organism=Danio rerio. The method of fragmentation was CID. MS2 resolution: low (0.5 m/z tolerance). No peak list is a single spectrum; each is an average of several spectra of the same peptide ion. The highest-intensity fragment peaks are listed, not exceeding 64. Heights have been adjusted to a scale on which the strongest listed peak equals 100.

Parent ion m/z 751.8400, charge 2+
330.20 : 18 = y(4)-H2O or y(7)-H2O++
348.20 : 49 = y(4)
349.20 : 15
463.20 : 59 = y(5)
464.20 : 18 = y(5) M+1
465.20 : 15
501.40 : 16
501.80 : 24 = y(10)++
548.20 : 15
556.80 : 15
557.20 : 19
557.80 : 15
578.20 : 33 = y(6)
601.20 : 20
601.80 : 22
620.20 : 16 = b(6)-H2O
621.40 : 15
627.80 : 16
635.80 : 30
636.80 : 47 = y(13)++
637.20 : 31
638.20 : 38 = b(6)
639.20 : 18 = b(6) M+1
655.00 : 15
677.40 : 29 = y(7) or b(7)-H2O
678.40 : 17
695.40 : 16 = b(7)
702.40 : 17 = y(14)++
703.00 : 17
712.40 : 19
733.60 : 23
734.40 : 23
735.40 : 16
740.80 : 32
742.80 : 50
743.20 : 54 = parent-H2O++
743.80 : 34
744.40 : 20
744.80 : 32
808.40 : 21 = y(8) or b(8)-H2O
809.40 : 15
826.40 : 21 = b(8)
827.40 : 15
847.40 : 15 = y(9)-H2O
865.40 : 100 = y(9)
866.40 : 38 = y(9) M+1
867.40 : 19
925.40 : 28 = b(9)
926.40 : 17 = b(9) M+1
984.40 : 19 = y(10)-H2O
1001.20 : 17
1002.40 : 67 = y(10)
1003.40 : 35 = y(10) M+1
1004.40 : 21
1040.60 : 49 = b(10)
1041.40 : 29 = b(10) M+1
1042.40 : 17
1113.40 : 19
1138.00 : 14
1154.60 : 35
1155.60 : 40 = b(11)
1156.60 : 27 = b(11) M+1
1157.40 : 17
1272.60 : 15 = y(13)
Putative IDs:
  VMAAQHGMVDDGSGK - 99%
Elemental formula: C60H99N19O22S2; Theoretical neutral mass: 1501.6653 Da; Order not shown by the fragments: A3-Q5, G12-K15